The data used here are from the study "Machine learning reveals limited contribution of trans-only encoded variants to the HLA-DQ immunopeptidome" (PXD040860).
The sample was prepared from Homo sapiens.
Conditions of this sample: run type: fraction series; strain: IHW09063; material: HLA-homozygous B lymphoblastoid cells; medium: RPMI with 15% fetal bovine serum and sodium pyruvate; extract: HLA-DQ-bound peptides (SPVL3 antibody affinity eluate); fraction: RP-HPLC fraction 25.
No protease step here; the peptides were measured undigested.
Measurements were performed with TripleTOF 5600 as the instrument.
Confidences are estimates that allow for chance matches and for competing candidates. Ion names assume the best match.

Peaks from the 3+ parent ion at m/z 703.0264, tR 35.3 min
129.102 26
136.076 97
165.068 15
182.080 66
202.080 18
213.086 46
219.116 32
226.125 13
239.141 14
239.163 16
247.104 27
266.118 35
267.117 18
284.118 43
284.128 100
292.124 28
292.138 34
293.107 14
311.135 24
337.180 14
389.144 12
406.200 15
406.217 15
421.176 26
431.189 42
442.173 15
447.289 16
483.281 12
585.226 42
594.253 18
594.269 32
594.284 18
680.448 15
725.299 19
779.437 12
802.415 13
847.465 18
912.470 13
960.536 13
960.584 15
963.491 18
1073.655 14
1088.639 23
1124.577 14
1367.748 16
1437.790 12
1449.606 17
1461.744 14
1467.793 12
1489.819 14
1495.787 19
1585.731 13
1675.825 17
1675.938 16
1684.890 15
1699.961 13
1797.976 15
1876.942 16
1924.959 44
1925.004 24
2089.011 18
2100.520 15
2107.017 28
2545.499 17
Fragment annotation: 136.076 [Y immonium], 182.080 [y(1)], 213.086 [b(2)], 266.118 [b(3)-H2O], 284.128 [b(3)], 292.124 [y(2)-H2O], 293.107 [y(2)-NH3], 406.200 [y(3)-NH3], 421.176 [internal QYE], 431.189 [b(4)], 442.173 [internal FYM], 594.253 [b(5)], 725.299 [b(6)], 912.470 [y(14)++], 963.491 [b(16)++], 1124.577 [y(9)-NH3], 1495.787 [y(12)-H2O], 1876.942 [y(15)-H2O]
Call: DPAFYMLKGKLQYELQY (99%)
Elemental formula: C100H147N21O27S | Precursor mass error: +3.7 ppm | Intensity explained: 40% | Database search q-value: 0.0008 | Protein match: Interleukin-21 receptor (IL21R, Q9HBE5) | Position in protein: 144-160 | Species: Homo sapiens | Residues whose order the peaks leave open: D1-P2, L7-Q16